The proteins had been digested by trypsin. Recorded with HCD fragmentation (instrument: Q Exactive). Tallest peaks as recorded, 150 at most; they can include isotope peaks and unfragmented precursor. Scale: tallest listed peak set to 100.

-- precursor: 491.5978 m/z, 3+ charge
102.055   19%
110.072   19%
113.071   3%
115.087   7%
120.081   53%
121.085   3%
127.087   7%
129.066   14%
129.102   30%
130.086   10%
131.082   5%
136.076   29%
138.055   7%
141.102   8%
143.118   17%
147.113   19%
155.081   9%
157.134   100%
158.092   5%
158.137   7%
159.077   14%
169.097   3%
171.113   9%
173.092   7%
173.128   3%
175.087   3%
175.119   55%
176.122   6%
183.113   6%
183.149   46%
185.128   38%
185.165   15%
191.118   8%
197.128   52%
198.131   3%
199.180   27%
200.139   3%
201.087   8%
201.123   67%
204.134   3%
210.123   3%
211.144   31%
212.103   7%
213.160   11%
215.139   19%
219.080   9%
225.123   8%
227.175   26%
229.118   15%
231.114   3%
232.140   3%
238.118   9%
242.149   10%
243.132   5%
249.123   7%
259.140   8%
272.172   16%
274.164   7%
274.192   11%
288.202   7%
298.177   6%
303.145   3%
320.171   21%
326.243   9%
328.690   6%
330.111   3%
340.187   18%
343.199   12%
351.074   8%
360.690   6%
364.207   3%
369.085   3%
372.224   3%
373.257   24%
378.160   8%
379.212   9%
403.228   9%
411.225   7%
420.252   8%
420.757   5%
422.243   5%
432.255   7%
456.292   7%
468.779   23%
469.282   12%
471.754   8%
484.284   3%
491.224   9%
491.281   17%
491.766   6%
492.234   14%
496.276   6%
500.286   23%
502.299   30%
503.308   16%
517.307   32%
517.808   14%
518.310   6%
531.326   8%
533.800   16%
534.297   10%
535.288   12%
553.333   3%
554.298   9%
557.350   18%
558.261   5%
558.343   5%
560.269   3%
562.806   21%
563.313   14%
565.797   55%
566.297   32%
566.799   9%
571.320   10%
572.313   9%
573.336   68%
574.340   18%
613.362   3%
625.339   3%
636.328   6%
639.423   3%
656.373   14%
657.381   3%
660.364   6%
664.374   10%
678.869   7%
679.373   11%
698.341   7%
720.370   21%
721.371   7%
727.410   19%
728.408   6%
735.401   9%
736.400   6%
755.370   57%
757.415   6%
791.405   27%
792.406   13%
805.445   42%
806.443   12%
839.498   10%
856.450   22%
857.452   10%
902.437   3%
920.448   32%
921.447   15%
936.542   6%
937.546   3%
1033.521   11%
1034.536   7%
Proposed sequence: ALGTPLEAM(+15.99)AE(+14.02)AVR(+14.02)
Conf.: 50%
What each peak is:
imm E	102.055
a2	157.134
a2 13C	158.137
b2	185.128
b3	242.149
y2	288.202
y6-CH4SO^2+	328.690
PLE internal	340.187
b4	343.199
y6^2+	360.690
PLEA internal	411.225
b5-H2O	422.243
y4-H2O	484.284
y4	502.299
y10-CH4SO^2+	533.800
y10-CH4SO^2+ 13C	534.297
b6	553.333
PLEAM(+15.99) internal	558.261
y10^2+	565.797
y10^2+ 13C	566.297
y10^2+ 13C2	566.799
y5	573.336
y5 13C	574.340
y6-CH4SO	656.373
y6-CH4SO 13C	657.381
b7-H2O	664.374
y6	720.370
y6 13C	721.371
y7-CH4SO	727.410
y7-CH4SO 13C	728.408
b8-H2O	735.401
b8-H2O 13C	736.400
y7	791.405
y7 13C	792.406
y8-CH4SO	856.450
y8-CH4SO 13C	857.452
y8-H2O	902.437
y8	920.448
y8 13C	921.447
y9	1033.521